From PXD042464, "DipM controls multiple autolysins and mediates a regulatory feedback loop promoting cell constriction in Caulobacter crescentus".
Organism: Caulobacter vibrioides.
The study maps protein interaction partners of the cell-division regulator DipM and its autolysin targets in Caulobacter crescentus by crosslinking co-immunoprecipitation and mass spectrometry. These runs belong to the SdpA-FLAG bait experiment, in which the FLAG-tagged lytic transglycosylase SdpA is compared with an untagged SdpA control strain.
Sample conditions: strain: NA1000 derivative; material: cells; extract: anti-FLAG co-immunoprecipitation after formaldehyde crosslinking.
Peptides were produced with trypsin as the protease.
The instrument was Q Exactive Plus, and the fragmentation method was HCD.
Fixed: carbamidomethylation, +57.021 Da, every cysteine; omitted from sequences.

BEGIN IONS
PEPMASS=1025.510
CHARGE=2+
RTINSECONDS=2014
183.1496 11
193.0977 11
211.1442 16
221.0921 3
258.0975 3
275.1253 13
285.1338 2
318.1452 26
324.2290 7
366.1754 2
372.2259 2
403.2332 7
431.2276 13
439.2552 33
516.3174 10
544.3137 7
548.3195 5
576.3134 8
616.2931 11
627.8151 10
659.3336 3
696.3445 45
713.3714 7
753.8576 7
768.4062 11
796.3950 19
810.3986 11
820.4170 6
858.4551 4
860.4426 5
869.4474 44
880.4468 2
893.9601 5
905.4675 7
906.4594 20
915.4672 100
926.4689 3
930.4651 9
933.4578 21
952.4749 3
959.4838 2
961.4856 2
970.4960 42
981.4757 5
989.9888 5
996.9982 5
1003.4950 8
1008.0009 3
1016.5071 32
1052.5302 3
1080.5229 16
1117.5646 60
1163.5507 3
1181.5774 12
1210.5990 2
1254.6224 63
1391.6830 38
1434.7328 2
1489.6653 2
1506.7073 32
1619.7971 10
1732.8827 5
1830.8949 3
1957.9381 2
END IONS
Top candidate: GYPLLDHHFTPRPGAAETA
Posterior probability: 99%
Modifications: none
Molecular formula: C93H136N26O27
Calculated monoisotopic mass: 2049.0068 Da
Bonds covered: 12 of 18
Source protein: Soluble lytic murein transglycosylase SdpA (sdpA, A0A0H3C7P1)
Residues: 512-530
Measured neutral mass: 2049.005 Da
Termini: one end was not made by the enzyme
What each peak is: {"PL-CO internal": 183.1496, "a2": 193.0977, "PL internal": 211.1442, "b2": 221.0921, "HH internal": 275.1253, "HF internal": 285.1338, "b3": 318.1452, "PLL internal": 324.2290, "LDH internal": 366.1754, "a4": 403.2332, "b4": 431.2276, "PLLD internal": 439.2552, "a5": 516.3174, "b5": 544.3137, "PLLDH internal": 576.3134, "y7": 616.2931, "y12++": 627.8151, "b6": 659.3336, "y13++": 696.3445, "PLLDHH internal": 713.3714, "y14++": 753.8576, "a7": 768.4062, "b7": 796.3950, "y15++": 810.3986, "y9": 869.4474, "a8": 905.4675, "y17-H2O++": 906.4594, "y17++": 915.4672, "b17++": 930.4651, "b8": 933.4578, "y10": 970.4960, "y18++": 996.9982, "prec-H2O++": 1016.5071, "a9": 1052.5302, "b9": 1080.5229, "y11": 1117.5646, "b10": 1181.5774, "y12": 1254.6224, "y13": 1391.6830, "b12": 1434.7328, "y14": 1506.7073, "y15": 1619.7971, "y16": 1732.8827}